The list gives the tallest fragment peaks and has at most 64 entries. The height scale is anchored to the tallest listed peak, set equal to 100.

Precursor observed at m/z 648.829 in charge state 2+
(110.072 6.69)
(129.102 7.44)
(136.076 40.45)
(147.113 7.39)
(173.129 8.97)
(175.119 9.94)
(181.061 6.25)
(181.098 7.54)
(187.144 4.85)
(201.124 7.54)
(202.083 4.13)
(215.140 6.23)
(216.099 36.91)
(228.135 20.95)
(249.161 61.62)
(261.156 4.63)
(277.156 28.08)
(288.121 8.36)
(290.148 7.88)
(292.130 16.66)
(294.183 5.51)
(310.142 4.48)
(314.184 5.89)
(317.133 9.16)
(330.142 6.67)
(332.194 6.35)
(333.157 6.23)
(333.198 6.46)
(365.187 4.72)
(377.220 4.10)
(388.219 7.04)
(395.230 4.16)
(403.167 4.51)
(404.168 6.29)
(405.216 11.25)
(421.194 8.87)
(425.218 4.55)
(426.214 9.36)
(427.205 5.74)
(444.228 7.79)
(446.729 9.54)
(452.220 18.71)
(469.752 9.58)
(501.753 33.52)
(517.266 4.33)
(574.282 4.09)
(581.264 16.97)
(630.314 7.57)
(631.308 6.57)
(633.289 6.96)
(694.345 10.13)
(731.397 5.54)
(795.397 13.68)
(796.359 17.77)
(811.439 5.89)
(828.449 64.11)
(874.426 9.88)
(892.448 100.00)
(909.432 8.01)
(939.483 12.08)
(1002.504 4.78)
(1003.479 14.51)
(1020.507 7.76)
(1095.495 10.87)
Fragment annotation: y1-H2O 129.102 | immonium Y 136.076 | y1 147.113 | internal-TL-CO 187.144 | y2-NH3 201.124 | internal-TL 215.140 | a2 249.161 | b2 277.156 | internal-YQ 292.130 | y3 365.187 | a3 377.220 | y4-CH4SO 388.219 | b3 405.216 | y8^2+ 446.729 | y4 452.220 | y9-H2O^2+ 501.753 | y5-CH4SO 517.266 | y5 581.264 | y6 694.345 | y7-CH4SO 731.397 | y7 795.397 | y8-CH4SO 828.449 | y8 892.448 | y9-H2O 1002.504 | y9-NH3 1003.479 | y9 1020.507
Best hit: LYQPTLESM[+15.9949]AK (firm)
Theoretical neutral mass: 1295.6431 Da
Matched intensity: 61%
Observed mass: 1295.643 Da
Order not shown by the fragments: L1-Y2, M9-A10

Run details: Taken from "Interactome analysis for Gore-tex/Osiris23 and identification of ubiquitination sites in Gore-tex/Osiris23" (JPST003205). The sample was taken from Drosophila melanogaster. Experimental condition: strain: Schneider 2 (S2) cells; material: cultured cells; medium: Sf-900II serum-free medium. Digestion: trypsin.